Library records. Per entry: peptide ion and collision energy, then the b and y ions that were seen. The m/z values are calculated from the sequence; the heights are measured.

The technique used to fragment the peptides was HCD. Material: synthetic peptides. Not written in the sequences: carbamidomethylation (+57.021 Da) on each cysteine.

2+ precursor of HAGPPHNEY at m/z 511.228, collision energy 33
{182.081, 47} (y1)
{209.103, 881} (b2)
{230.619, 19} (b5(2+))
{266.125, 94} (b3)
{299.148, 748} (b6(2+))
{356.170, 999} (b7(2+))
{363.178, 102} (b4)
{420.691, 810} (b8(2+))
{425.167, 59} (y3)
{460.230, 456} (b5)
{562.226, 125} (y4)
{597.289, 381} (b6)
{659.278, 185} (y5)
{711.332, 46} (b7)
{756.331, 341} (y6)
{813.353, 433} (y7)
{840.375, 17} (b8)
{884.390, 307} (y8)

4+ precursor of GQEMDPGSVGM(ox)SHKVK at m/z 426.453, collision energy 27
{147.113, 607} (y1)
{186.087, 578} (b2)
{246.181, 138} (y2)
{301.169, 42} (y8(3+))
{315.130, 436} (b3)
{330.180, 48} (y9(3+))
{373.205, 70} (y6(2+))
{374.276, 104} (y3)
{381.538, 999} (y11(3+))
{401.716, 915} (y7(2+))
{419.880, 125} (y12(3+))
{446.170, 87} (b4)
{451.250, 489} (y8(2+))
{494.766, 744} (y9(2+))
{511.335, 56} (y4)
{523.277, 930} (y10(2+))
{561.197, 511} (b5)
{571.803, 903} (y11(2+))
{598.367, 65} (y5)
{629.316, 138} (y12(2+))
{715.272, 91} (b7)
{802.424, 294} (y7)

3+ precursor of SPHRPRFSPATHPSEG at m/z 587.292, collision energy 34
{185.092, 178} (b2)
{205.082, 51} (y2)
{292.114, 82} (y3)
{314.140, 85} (y6(2+))
{389.167, 385} (y4)
{483.257, 36} (b8(2+))
{567.302, 52} (b10(2+))
{617.826, 320} (b11(2+))
{686.355, 999} (b12(2+))

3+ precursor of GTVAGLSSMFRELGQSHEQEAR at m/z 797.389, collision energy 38
{159.076, 180} (b2)
{175.119, 753} (y1)
{246.156, 223} (y2)
{258.145, 226} (b3)
{503.257, 165} (y4)
{632.300, 154} (y5)
{720.353, 186} (y12(2+))
{769.359, 131} (y6)
{811.404, 123} (b16(2+))
{856.391, 117} (y7)
{859.407, 188} (y14(2+))
{902.923, 236} (y15(2+))
{946.439, 579} (y16(2+))
{1002.981, 292} (y17(2+))
{1031.492, 999} (y18(2+))
{1041.471, 269} (y9)
{1067.011, 754} (y19(2+))
{1116.545, 155} (y20(2+))
{1283.597, 166} (y11)

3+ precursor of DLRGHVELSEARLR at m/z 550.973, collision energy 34
{175.119, 918} (y1)
{229.118, 126} (b2)
{258.174, 999} (y4(2+))
{288.203, 279} (y2)
{290.154, 210} (b5(2+))
{322.696, 42} (y5(2+))
{339.688, 186} (b6(2+))
{366.212, 88} (y6(2+))
{385.219, 104} (b3)
{404.209, 717} (b7(2+))
{422.754, 764} (y7(2+))
{442.241, 87} (b4)
{460.751, 130} (b8(2+))
{487.275, 129} (y8(2+))
{504.267, 101} (b9(2+))
{515.341, 53} (y4)
{536.809, 197} (y9(2+))
{568.788, 32} (b10(2+))
{579.300, 481} (b5)
{604.307, 58} (b11(2+))
{605.339, 136} (y10(2+))
{633.849, 536} (y11(2+))
{644.384, 50} (y5)
{678.368, 83} (b6)
{682.357, 249} (b12(2+))
{731.416, 124} (y6)
{738.900, 103} (b13(2+))
{807.411, 212} (b7)
{844.500, 63} (y7)
{1136.569, 52} (b10)

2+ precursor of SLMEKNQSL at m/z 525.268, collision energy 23
{132.102, 80} (y1)
{201.123, 573} (b2)
{219.134, 147} (y2)
{332.164, 84} (b3)
{347.193, 11} (y3)
{416.205, 90} (b7(2+))
{425.210, 503} (y7(2+))
{459.721, 156} (b8(2+))
{461.206, 47} (b4)
{481.752, 42} (y8(2+))
{589.330, 179} (y5)
{703.344, 22} (b6)
{718.373, 394} (y6)
{831.403, 180} (b7)
{849.413, 999} (y7)
{918.435, 89} (b8)

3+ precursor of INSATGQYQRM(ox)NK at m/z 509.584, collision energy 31
{131.081, 18} (y2(2+))
{147.113, 43} (y1)
{228.134, 221} (b2)
{261.156, 22} (y2)
{315.166, 40} (b3)
{408.191, 11} (y3)
{428.211, 42} (y6(2+))
{492.240, 29} (y7(2+))
{520.751, 162} (y8(2+))
{564.292, 43} (y4)
{571.275, 510} (y9(2+))
{606.793, 234} (y10(2+))
{633.798, 10} (b11(2+))
{650.309, 999} (y11(2+))
{690.820, 41} (b12(2+))
{692.351, 49} (y5)
{707.331, 888} (y12(2+))
{855.414, 65} (y6)
{983.473, 14} (y7)
{1040.494, 58} (y8)
{1141.542, 42} (y9)
{1212.579, 9} (y10)

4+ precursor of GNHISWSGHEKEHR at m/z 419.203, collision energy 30
{175.119, 318} (y1)
{279.144, 94} (y6(3+))
{298.151, 77} (y7(3+))
{309.131, 275} (b3)
{312.178, 252} (y2)
{327.162, 159} (y8(3+))
{418.212, 311} (y6(2+))
{446.723, 479} (y7(2+))
{490.239, 999} (y8(2+))
{501.580, 127} (y12(3+))
{569.315, 240} (y4)
{583.279, 166} (y9(2+))
{626.794, 171} (y10(2+))
{698.358, 263} (y5)